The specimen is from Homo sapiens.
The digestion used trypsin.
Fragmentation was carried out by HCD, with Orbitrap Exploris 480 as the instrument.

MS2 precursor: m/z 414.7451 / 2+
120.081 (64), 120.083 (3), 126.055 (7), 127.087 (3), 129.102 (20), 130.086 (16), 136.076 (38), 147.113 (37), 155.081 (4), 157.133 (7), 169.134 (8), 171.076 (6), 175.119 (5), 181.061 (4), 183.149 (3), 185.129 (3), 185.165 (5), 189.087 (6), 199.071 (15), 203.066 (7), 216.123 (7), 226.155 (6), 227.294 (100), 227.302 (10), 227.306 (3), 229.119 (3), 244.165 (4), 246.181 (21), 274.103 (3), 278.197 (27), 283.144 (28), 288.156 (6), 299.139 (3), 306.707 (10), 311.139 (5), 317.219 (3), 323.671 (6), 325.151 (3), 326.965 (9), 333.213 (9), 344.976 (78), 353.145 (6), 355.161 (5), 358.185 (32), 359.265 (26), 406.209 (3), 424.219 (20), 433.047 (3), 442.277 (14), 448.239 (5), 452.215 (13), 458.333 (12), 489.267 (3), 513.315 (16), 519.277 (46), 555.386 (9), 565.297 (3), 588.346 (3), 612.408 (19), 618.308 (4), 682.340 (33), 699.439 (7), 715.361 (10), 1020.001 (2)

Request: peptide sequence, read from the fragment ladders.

A neutral mass of 827.476 Da follows from the precursor at m/z 414.7451 with charge 2+.

y ions, from the C-terminus, starting at water plus a proton (19.018):
y1 147.113: +128.095 = K
y2 246.181: +99.068 = V
y3 359.265: +113.084 = L/I
y4 458.333: +99.068 = V
y5 555.386: +97.053 = P
y6 612.408: +57.022 = G
y7 699.439: +87.031 = S
Beyond the last y ion, up to the whole peptide (MH+): 129.04 = E

matched_peptide = ESGPVLVK; calculated_mass = 827.475 Da. These steps cannot tell L from I.

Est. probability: 0.99
What each peak is:
  147.113 y1
  278.197 y5 2+
  359.265 y3
  246.181 y2
  129.102 y1-H2O
  612.408 y6
  130.086 y1-NH3
  199.071 b2-H2O
  452.215 b5-H2O
  458.333 y4
  306.707 y6 2+
  555.386 y5
  699.439 y7
  189.087 a2
  353.145 b4-H2O
  274.103 b3
  565.297 b6-H2O